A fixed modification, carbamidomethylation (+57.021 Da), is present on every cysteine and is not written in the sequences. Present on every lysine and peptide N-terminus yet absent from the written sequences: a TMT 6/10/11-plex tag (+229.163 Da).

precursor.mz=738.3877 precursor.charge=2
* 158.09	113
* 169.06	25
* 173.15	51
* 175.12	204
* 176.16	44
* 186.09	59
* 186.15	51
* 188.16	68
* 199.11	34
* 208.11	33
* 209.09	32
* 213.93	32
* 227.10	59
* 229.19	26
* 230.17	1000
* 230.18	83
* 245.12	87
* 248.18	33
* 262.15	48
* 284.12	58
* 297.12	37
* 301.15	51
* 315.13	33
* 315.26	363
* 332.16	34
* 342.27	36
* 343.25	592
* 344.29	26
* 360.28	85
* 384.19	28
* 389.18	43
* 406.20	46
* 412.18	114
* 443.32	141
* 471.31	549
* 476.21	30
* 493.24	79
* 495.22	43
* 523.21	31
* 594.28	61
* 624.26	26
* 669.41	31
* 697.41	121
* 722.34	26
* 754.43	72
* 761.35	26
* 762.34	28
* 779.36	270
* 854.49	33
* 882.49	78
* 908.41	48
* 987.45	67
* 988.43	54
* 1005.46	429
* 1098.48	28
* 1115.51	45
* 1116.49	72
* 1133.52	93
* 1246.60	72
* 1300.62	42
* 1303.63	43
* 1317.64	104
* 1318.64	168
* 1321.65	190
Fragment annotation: y1 +R at 175.12; y2 +S at 262.15; y4 +GS at 406.20; y5 +S at 493.24; y6 +T at 594.28; y7 +Q at 722.34; y8 +G at 779.36; y9 +E at 908.41; y10 +P at 1005.46; y11 +Q at 1133.52; b1 +L at 343.25; b2 +Q at 471.31; b4 +PE at 697.41; b5 +G at 754.43; b6 +Q at 882.49; y1-NH3 at 158.09; y2-NH3 at 245.12; y3-NH3 at 332.16; y4-NH3 at 389.18; y5-NH3 at 476.21; y8-H2O at 761.35; y8-NH3 at 762.34; y10-H2O at 987.45; y10-NH3 at 988.43; y11-H2O at 1115.51; y11-NH3 at 1116.49; a1 at 315.26; a2 at 443.32; a4 at 669.41; a6 at 854.49; int. GQ at 186.09; int. PE-CO at 199.11; int. PE-H2O at 209.09; int. PE at 227.10; int. PEG at 284.12; int. EGQ-H2O at 297.12; int. EGQ at 315.13; int. QPEG at 412.18; cleaved tag at 230.17
Proposed peptide: LQPEGQTSGSSR (high)
Elemental formula: C57[13C]4H103N18[15N]O23 | Matched intensity: 79% | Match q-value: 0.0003 | From protein: Liprin-alpha-3 (Ppfia3, P60469) | Position in protein: 1172-1183

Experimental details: Organism(s): Mus musculus. The sample: run type: fraction series; material: hippocampus; time: 12 months of age; extract: RIPA-insoluble fraction (8 M urea, 2% SDS); tmt mix: wild type and N40K transgenic; fraction: 34. The protease used was trypsin. Fragment spectra were generated by HCD and measured on Q Exactive HF.